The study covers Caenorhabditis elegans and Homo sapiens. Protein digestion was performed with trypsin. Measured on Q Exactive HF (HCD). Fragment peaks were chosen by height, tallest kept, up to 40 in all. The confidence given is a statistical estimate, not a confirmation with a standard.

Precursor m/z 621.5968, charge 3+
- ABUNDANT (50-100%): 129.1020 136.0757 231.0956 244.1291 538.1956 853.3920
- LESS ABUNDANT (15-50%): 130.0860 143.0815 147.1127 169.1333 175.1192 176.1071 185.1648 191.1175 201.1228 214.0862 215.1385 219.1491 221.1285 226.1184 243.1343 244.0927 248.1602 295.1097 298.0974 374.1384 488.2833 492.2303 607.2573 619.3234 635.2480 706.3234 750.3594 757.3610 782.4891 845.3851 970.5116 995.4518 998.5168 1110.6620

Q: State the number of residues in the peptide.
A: It has 15 residues.

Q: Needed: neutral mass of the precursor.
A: Evaluating 3 × (m/z − 1.00728) gives 1861.769 Da.

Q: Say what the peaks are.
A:
| m/z | ion |
|---|---|
| 147.1127 | y1 |
| 248.1602 | y2 |
| 492.2303 | y4 |
| 607.2573 | y5 |
| 706.3234 | y6 |
| 853.3920 | y7 |
| 295.1097 | b2 |
| 538.1956 | b4 |
| 635.2480 | b5 |
| 129.1020 | y1-H2O |
| 130.0860 | y1-NH3 |
| 374.1384 | int(PM[Oxidation]E) |

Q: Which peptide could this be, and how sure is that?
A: FM[Oxidation]QDPM[Oxidation]EVFVDDETK 99%

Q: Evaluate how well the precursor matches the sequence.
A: Since the calculated m/z is 621.5989, the error works out to -3.5 ppm.

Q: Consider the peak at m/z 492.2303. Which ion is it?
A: That peak, m/z 492.2303, is y4: the last 4 residues (DETK), charge 1+.

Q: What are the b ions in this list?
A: b2, b4 and b5.

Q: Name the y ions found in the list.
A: y1, y2, y4, y5, y6 and y7.